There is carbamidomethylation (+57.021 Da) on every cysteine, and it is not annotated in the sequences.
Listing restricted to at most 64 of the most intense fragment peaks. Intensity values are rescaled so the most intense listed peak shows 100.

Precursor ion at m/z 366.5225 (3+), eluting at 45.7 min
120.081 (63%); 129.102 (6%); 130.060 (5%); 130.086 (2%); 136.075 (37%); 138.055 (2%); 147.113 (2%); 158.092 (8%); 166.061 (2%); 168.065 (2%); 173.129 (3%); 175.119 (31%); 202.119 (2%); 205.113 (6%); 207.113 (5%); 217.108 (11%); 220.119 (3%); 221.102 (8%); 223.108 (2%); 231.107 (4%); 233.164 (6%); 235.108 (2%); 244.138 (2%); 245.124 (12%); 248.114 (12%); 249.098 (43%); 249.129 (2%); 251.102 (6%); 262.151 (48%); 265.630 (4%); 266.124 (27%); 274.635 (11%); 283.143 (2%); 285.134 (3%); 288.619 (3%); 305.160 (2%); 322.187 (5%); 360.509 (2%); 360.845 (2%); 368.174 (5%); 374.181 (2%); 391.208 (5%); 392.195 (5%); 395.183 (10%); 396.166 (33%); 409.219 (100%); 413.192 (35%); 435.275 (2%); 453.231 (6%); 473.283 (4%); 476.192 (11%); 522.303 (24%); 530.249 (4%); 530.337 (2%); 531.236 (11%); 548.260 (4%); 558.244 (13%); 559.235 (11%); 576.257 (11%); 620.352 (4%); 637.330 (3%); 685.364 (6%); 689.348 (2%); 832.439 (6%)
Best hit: QHFYLFSR - 0.99
Theoretical neutral mass: 1096.5454 Da; Explained intensity: 79%; Cleavages seen: 6 of 7; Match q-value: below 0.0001; Taxon: Dicentrarchus labrax
Assigned peaks: 120.081 -> immonium F, 136.075 -> immonium Y, 158.092 -> y(1)-NH3+, 175.119 -> y(1)+, 205.113 -> y(3)++, 207.113 -> int. FS-CO, 235.108 -> int. FS, 244.138 -> y(2)-H2O+, 245.124 -> y(2)-NH3+, 248.114 -> b(2)-H2O+, 249.098 -> b(2)-NH3+, 262.151 -> y(2)+, 266.124 -> b(2)+, 285.134 -> int. HF, 360.845 -> precursor-NH3+++, 391.208 -> y(3)-H2O+, 392.195 -> y(3)-NH3+, 395.183 -> b(3)-H2O+, 396.166 -> b(3)-NH3+, 409.219 -> y(3)+, 413.192 -> b(3)+, 522.303 -> y(4)+, 548.260 -> a(4)+, 558.244 -> b(4)-H2O+, 559.235 -> b(4)-NH3+, 576.257 -> b(4)+, 685.364 -> y(5)+, 689.348 -> b(5)+, 832.439 -> y(6)+

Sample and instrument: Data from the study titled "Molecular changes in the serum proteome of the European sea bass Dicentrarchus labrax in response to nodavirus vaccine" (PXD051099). The biological material was derived from Dicentrarchus labrax. Experimental condition: material: blood serum. The sample was digested using trypsin. Instrument | Orbitrap Exploris 480.